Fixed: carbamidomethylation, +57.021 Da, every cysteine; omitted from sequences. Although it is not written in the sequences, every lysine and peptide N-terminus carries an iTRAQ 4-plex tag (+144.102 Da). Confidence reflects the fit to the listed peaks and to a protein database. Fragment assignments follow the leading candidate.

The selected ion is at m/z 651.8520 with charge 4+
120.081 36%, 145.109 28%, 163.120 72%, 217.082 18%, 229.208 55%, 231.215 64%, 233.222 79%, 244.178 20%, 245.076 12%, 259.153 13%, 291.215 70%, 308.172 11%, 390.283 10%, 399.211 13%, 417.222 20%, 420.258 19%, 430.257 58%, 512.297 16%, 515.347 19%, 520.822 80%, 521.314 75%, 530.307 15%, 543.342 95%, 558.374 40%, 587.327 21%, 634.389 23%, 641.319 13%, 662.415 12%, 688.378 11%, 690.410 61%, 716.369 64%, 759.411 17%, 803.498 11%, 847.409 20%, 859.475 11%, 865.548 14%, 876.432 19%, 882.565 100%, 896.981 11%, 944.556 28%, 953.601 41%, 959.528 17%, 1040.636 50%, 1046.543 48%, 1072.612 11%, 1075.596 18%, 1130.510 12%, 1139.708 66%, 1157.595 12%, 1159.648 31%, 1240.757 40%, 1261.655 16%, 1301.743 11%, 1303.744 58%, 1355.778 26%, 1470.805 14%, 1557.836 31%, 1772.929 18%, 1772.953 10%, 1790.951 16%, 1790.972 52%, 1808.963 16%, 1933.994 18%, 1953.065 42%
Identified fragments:
| m/z | ion |
|---|---|
| 120.081 | imm(F) |
| 145.109 | intact tag |
| 217.082 | int(ES) |
| 244.178 | b1 |
| 245.076 | int(N(deam)E) |
| 291.215 | y1 |
| 390.283 | y2 |
| 430.257 | b2 |
| 515.347 | a3 |
| 520.822 | y9²⁺ |
| 543.342 | b3 |
| 558.374 | y4 |
| 662.415 | a4 |
| 690.410 | b4 |
| 803.498 | b5 |
| 882.565 | y7 |
| 953.601 | y8 |
| 1040.636 | y9 |
| 1139.708 | y10 |
| 1157.595 | b20²⁺ |
| 1240.757 | y11 |
| 1355.778 | y12 |
| 1470.805 | y13 |
| 1557.836 | y14 |
Best candidate: VWIFIN(deam)ESDDTVSAPARPAVK
Confidence: 90%
Competing matches: n/a
Calculated mass: 2603.3839 Da | Mass error: -1.9 ppm | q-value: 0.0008 | Protein: Type IV pilus biogenesis and competence protein PilQ (pilQ, P35819) | Species: Neisseria gonorrhoeae | Measured neutral mass: 2603.379 Da

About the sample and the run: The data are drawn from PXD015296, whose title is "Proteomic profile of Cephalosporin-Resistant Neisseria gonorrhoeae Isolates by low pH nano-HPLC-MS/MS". Source species: Neisseria gonorrhoeae. The study compares the whole-cell proteomes of three extended-spectrum cephalosporin-resistant Neisseria gonorrhoeae clinical isolates with the susceptible reference strain ATCC 49226 to explore resistance mechanisms. All four strains were labelled with iTRAQ 4plex, mixed, and fractionated by high-pH reversed-phase chromatography before low-pH nano-LC-MS/MS. Digestion was done with trypsin. Analysis was carried out on Q Exactive.